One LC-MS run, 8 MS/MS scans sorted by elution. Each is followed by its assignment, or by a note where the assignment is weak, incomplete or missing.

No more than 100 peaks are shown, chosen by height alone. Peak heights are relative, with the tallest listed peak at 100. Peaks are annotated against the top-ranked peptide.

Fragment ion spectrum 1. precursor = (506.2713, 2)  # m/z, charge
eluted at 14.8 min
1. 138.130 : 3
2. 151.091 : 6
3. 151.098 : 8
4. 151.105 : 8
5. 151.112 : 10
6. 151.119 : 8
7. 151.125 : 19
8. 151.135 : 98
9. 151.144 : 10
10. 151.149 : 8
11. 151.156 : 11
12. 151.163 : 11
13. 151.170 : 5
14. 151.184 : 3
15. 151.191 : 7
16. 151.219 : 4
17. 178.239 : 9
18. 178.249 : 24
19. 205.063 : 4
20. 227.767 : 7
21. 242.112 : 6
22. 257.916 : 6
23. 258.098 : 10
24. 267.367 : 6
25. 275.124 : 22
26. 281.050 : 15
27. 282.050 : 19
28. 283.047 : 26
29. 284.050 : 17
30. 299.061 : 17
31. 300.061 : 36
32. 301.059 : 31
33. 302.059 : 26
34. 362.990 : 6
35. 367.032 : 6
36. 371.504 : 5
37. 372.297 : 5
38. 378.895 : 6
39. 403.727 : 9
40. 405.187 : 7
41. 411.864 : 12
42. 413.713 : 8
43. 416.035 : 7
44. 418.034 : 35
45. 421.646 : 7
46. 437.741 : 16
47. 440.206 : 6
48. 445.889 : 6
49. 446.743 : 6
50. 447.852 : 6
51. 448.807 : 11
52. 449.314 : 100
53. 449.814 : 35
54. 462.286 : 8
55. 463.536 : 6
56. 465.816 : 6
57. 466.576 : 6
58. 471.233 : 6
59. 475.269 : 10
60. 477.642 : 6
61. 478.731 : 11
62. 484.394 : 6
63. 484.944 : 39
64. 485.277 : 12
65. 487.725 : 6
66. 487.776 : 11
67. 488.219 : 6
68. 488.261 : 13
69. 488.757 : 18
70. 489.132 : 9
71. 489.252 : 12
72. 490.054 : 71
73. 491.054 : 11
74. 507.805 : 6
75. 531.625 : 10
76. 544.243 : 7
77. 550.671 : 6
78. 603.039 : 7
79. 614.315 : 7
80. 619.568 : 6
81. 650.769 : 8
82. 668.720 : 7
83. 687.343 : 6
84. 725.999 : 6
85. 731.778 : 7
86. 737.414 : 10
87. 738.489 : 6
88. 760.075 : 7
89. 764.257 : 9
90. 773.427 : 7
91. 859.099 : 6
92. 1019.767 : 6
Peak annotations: none
Potential peptides: unidentified

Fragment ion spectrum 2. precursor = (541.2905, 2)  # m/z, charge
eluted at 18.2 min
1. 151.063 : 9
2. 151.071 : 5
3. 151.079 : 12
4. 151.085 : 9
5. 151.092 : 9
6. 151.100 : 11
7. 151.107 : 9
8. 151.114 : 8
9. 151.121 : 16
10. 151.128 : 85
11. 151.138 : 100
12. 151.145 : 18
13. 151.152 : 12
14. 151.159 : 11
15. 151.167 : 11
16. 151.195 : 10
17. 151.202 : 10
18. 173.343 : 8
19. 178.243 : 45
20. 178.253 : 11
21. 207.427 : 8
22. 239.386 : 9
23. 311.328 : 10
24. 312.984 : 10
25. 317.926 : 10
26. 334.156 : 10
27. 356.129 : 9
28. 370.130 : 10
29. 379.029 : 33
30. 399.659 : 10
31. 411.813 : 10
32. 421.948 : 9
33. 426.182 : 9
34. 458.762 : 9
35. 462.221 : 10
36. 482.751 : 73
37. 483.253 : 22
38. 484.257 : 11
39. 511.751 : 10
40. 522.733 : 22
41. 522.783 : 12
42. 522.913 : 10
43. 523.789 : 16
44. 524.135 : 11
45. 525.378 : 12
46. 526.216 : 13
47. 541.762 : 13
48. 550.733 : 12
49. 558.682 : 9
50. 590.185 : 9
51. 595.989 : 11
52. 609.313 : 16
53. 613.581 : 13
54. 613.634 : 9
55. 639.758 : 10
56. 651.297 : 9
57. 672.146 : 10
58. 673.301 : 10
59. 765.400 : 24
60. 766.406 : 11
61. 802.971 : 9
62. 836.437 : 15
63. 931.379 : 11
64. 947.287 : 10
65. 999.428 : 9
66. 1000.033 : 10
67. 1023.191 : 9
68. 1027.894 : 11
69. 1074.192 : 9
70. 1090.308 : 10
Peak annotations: none
Potential peptides: unknown

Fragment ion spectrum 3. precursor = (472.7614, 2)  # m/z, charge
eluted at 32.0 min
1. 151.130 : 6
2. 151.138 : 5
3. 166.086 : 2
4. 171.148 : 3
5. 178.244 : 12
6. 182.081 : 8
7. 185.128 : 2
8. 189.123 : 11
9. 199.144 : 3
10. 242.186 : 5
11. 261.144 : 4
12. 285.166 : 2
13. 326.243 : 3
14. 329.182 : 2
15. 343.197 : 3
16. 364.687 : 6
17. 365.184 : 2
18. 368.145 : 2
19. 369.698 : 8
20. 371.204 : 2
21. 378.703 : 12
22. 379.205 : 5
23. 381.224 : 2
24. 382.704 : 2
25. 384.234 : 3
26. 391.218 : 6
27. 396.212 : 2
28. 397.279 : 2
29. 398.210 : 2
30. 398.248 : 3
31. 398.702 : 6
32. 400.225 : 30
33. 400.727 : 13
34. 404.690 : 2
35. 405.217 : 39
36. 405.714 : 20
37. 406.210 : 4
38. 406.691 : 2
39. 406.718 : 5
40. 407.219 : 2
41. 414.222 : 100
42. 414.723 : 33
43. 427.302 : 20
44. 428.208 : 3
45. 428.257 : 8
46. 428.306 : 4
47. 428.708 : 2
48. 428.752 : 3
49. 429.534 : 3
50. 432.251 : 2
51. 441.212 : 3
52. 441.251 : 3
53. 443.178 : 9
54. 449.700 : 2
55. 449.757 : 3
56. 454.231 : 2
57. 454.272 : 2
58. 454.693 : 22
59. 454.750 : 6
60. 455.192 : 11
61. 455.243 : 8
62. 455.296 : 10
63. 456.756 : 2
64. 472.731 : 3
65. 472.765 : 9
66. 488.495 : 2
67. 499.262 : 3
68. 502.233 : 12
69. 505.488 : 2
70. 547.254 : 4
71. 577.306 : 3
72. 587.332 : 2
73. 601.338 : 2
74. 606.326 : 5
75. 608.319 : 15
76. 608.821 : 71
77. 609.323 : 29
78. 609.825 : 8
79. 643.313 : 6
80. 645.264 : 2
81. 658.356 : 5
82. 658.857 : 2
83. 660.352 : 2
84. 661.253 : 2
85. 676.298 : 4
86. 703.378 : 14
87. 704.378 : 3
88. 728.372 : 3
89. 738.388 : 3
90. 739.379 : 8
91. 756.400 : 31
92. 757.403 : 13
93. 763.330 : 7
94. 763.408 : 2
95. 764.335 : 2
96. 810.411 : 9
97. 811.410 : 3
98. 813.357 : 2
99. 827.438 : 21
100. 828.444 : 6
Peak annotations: none
Potential peptides: no reliable match

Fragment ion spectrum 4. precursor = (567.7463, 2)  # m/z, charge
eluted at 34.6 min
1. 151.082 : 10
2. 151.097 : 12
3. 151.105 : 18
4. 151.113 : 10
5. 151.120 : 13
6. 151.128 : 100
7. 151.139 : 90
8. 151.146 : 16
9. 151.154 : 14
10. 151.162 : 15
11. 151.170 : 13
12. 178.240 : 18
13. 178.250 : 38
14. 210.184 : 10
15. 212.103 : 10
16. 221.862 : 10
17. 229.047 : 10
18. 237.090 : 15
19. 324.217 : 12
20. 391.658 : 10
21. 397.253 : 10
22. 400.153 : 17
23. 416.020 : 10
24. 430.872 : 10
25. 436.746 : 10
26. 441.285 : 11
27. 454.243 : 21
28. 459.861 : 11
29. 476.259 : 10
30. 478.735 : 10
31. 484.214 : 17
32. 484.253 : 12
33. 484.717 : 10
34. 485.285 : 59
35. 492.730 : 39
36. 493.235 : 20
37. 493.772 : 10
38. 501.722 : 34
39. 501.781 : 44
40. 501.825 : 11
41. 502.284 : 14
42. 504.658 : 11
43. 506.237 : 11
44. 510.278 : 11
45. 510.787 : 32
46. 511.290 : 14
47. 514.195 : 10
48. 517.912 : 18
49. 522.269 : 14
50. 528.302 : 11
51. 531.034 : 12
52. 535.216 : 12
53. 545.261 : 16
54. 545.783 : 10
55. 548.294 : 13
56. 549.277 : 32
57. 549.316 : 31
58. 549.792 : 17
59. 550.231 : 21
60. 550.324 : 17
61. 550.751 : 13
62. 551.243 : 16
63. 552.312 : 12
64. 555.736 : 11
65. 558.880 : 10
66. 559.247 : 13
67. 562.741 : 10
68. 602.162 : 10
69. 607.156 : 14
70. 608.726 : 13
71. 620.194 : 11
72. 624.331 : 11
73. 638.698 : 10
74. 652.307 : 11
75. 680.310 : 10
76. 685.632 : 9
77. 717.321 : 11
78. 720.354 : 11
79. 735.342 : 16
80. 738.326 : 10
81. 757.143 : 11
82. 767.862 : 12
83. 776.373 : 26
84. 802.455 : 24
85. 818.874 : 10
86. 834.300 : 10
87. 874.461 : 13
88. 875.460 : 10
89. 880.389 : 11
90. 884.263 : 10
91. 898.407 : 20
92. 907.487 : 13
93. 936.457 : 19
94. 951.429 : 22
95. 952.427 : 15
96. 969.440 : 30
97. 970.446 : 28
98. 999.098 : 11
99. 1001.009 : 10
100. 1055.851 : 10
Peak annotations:
y(2) +AM[+15.9949]	237.090
y(3) +Y	400.153
y(4) +N	514.195
b(6)	735.342
b(7) +Y	898.407
b(8) +A	969.440
b(7)-H2O	880.389
b(8)-H2O	951.429
b(8)-H2O isotope	952.427
b(8) isotope	970.446
Potential peptides: {"ERTSFNYAM[+15.9949]": "possible, 50%"}

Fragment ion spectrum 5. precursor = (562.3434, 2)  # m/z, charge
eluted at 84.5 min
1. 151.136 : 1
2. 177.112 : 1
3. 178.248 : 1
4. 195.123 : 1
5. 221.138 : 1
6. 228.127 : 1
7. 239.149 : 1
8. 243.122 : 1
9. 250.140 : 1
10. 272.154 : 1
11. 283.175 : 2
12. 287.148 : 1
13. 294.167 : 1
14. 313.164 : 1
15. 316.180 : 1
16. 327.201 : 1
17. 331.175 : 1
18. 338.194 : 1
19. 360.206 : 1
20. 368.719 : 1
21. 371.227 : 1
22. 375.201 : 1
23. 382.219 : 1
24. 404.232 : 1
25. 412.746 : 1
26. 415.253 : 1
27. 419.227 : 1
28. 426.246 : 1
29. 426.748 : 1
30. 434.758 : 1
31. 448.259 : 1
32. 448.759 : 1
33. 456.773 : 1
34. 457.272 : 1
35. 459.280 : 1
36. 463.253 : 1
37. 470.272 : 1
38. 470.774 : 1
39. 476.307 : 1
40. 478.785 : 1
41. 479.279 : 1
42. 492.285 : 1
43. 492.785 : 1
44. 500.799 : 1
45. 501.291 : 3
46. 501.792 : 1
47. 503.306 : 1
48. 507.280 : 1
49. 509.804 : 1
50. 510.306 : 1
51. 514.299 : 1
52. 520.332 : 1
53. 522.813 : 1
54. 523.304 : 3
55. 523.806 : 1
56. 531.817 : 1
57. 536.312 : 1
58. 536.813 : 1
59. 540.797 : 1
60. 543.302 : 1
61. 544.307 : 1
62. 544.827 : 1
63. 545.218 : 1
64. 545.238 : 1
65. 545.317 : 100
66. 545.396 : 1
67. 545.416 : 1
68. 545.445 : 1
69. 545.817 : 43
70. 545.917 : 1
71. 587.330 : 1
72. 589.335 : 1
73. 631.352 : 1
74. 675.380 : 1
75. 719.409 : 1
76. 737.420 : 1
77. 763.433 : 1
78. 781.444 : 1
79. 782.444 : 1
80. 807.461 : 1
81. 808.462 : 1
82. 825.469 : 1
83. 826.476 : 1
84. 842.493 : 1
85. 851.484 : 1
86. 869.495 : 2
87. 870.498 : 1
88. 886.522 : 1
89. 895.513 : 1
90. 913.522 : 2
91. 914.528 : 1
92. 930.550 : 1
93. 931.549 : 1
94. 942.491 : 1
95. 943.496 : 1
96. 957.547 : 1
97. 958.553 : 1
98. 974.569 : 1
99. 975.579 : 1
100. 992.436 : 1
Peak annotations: none
Potential peptides: not identified

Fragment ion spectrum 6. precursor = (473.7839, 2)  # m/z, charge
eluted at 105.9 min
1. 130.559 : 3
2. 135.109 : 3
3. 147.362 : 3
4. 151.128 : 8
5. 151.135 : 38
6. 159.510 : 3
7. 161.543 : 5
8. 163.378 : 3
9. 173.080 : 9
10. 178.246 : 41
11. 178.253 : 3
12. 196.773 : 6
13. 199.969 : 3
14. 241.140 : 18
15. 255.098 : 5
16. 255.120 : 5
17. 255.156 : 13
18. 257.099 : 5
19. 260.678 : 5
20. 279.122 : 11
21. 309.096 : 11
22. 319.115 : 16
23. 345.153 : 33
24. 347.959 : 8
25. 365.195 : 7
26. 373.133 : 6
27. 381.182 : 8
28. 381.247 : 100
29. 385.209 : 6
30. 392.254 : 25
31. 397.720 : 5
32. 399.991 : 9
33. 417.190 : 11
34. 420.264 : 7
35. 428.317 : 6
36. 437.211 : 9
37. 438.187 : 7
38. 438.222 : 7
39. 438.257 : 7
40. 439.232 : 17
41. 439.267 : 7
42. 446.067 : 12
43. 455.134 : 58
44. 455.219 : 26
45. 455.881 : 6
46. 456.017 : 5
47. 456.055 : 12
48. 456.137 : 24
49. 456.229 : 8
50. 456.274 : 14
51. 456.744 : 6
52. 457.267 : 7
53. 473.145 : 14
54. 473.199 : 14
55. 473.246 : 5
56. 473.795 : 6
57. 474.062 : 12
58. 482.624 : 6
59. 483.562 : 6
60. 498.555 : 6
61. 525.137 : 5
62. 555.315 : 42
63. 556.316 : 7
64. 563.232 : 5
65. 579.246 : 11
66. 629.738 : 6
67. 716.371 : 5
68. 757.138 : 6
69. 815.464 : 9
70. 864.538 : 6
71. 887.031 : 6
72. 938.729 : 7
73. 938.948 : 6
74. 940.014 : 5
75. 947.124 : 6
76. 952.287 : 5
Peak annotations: none
Potential peptides: unknown

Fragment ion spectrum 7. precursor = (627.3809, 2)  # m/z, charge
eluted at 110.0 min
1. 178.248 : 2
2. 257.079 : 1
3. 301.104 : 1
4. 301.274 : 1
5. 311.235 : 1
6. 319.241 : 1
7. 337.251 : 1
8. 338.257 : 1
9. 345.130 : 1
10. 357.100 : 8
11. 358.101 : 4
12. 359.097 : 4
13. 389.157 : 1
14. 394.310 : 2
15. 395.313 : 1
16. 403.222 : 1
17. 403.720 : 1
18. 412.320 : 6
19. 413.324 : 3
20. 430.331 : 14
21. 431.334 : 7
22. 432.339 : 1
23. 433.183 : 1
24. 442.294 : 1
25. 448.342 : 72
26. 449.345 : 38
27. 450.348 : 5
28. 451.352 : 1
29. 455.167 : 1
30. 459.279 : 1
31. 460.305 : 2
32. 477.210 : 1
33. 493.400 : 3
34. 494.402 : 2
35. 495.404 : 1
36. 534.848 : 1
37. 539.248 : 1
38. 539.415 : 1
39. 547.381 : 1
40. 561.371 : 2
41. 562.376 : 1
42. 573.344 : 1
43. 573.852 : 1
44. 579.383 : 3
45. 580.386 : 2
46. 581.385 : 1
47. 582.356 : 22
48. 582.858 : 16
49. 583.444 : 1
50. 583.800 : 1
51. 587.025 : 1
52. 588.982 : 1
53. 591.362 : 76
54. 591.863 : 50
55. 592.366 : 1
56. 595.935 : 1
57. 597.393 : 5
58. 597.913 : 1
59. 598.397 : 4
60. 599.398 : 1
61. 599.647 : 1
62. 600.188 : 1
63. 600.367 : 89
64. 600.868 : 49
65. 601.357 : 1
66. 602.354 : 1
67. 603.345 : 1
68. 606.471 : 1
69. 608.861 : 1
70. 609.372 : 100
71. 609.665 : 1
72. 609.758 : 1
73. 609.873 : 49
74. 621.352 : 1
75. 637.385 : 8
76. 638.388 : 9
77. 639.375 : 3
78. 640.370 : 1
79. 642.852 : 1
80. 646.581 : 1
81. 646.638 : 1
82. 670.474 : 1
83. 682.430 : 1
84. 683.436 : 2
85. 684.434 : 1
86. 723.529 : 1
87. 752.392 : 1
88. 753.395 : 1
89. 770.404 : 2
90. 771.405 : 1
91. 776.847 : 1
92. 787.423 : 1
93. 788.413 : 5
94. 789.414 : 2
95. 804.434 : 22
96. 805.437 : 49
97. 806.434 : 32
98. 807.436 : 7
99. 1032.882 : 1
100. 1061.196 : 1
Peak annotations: none
Potential peptides: unidentified

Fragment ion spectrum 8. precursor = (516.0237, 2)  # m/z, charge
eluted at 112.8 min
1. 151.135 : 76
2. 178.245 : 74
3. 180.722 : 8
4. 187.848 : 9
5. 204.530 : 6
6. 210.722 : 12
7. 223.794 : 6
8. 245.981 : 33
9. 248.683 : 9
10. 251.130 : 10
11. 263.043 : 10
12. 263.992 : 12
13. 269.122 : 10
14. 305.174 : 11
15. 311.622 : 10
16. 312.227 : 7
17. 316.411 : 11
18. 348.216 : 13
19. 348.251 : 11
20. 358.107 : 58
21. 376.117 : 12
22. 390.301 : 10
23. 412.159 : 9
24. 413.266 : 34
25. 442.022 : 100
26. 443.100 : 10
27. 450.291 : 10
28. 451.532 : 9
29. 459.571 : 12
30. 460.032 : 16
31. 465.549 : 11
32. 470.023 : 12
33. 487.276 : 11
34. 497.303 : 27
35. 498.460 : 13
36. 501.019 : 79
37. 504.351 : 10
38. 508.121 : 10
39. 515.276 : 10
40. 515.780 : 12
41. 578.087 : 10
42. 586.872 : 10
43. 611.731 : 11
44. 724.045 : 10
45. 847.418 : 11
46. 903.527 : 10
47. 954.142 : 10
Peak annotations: none
Potential peptides: none found

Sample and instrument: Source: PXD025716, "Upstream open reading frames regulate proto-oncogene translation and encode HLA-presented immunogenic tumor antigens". The sample material stems from Homo sapiens. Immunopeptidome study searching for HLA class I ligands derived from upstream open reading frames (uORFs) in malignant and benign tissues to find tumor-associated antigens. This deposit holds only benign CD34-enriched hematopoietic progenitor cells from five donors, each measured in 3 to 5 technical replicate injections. The sample: material: CD34-enriched hematopoietic progenitor cells from mobilized blood; clinical group: benign (no hematological malignancy); extract: HLA class I peptides (W6/32 immunoaffinity); method: nano-LC-MS/MS, Orbitrap Fusion Lumos, CID, positive. These are peptides measured without any protease digest. Fragmentation technique: CID.